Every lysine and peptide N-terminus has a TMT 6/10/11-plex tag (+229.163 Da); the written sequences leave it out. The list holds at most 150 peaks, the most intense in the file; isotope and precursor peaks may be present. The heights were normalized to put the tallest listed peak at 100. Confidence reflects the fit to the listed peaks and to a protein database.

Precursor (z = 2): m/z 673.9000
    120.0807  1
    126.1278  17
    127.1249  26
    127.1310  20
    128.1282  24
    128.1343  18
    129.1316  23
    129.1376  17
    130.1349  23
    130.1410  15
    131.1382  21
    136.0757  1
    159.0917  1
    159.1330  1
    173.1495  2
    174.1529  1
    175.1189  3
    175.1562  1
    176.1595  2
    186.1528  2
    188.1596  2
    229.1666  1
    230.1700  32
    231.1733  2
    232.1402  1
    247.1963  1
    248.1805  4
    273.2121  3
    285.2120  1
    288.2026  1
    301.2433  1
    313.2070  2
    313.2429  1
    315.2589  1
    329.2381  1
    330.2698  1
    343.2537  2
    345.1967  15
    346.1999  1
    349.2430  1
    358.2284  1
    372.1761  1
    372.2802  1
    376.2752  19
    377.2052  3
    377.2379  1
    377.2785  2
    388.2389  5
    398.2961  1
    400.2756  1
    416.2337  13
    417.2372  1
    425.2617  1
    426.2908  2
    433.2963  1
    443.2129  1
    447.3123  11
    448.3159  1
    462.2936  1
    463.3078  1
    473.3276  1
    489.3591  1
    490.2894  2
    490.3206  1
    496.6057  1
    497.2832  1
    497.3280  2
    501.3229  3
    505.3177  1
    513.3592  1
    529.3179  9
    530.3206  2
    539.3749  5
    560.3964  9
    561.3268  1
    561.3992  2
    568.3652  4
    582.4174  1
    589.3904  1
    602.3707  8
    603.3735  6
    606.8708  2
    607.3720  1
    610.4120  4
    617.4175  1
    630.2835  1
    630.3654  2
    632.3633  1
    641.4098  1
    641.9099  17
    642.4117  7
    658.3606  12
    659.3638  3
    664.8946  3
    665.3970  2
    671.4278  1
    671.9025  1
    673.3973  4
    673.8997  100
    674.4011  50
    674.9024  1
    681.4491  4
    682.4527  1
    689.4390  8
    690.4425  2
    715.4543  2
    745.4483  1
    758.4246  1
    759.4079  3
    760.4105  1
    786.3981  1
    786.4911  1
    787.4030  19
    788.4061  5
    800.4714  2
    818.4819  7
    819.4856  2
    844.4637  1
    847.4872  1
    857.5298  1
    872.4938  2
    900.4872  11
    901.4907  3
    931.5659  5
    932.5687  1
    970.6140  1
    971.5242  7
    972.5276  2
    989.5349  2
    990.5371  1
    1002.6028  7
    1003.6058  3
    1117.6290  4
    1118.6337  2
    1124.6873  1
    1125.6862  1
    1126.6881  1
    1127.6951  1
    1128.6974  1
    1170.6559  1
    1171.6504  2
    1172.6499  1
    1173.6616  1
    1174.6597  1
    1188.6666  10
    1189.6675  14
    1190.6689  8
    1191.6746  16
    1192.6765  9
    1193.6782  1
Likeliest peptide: DALEELAK
Chance of being right: 0.99
Modifications: only the fixed ones; Elemental formula: C54[13C]8H105N11[15N]2O19; Bond coverage: 7 of 7; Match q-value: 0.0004; Source protein: LD40224p (Grx3, Q9VJZ6); Residues: 39-46; Organism: Drosophila melanogaster; Neutral mass: 1345.785 Da; Residues whose order the peaks leave open: none
Identified fragments: 376.2752 y1 +K, 447.3123 y2 +A, 560.3964 y3 +L, 689.4390 y4 +E, 818.4819 y5 +E, 931.5659 y6 +L, 1002.6028 y7 +A, 345.1967 b1 +D, 416.2337 b2 +A, 529.3179 b3 +L, 658.3606 b4 +E, 787.4030 b5 +E, 900.4872 b6 +L, 971.5242 b7 +A, 671.4278 y4-H2O, 800.4714 y5-H2O, 388.2389 a2, 501.3229 a3, 630.3654 a4, 759.4079 a5, 872.4938 a6, 664.8946 parent-H2O^2+, 673.8997 parent^2+, 372.1761 int(LEE), 443.2129 int(ALEE), 230.1700 cleaved tag, 126.1278 reporter ion, 127.1249 reporter ion, 127.1310 reporter ion, 128.1282 reporter ion, 128.1343 reporter ion, 129.1316 reporter ion, 129.1376 reporter ion, 130.1349 reporter ion, 130.1410 reporter ion, 131.1382 reporter ion, 231.1733 cleaved tag isotope, 346.1999 b1 isotope, 377.2785 y1 isotope, 417.2372 b2 isotope, 448.3159 y2 isotope, 530.3206 b3 isotope, 561.3992 y3 isotope, 659.3638 b4 isotope, 665.3970 parent-H2O^2+ isotope, 674.4011 parent^2+ isotope, 674.9024 parent^2+ 2nd isotope, 690.4425 y4 isotope, 760.4105 a5 isotope, 788.4061 b5 isotope, 819.4856 y5 isotope, 901.4907 b6 isotope, 932.5687 y6 isotope, 972.5276 b7 isotope, 1003.6058 y7 isotope

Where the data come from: Biological source: Drosophila melanogaster. Recorded for this sample: run type: fraction series; strain: w1118; material: thorax (skeletal muscle), male; mixed conditions: age 1 week and 8 weeks; fraction: 6. The proteins underwent trypsin digestion. The measurements used Orbitrap Fusion as the mass spectrometer and HCD for fragmentation.